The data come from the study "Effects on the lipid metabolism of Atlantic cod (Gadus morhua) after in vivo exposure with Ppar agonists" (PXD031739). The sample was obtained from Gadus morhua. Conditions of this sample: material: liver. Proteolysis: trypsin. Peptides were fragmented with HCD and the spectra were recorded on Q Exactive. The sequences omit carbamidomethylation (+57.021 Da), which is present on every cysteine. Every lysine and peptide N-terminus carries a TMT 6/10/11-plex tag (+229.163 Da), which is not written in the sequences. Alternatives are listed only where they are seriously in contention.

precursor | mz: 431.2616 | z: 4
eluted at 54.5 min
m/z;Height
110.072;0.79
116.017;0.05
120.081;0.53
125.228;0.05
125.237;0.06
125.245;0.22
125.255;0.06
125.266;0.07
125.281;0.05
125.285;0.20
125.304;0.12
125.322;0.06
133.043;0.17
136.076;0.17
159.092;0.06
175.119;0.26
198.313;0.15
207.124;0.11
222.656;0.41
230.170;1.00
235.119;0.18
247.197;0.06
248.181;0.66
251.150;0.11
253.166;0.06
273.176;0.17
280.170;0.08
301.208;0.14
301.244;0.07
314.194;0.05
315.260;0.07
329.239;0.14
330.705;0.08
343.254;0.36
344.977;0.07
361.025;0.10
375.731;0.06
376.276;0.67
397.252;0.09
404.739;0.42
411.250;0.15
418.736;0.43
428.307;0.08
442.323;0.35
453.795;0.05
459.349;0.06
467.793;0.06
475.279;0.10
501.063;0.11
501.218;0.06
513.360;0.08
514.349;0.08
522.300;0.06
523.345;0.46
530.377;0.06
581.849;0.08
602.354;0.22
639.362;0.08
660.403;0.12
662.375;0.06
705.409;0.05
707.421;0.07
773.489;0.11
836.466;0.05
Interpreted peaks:
  110.07 immonium H
  120.08 immonium F
  133.04 immonium C(cam)
  230.17 whole tag
  315.26 a1
  330.71 y3++
  343.25 b1
  376.28 y1
  418.74 b5++
  442.32 b2
  475.28 b6++
  523.35 y2
  602.35 b3
  660.40 y3
  773.49 y4
  836.47 b5
Rank 1: LVCPHLLHFK
ID confidence: near certain, 99%
Modifications: only the fixed ones; Chemical formula: C76[13C]8H134N18[15N]2O16S; Theoretical neutral mass: 1721.0216 Da; Matched intensity: 49%; Cleavages seen: 8 of 9; Precursor neutral mass: 1721.017 Da; Residues the ladder does not order: P4-H5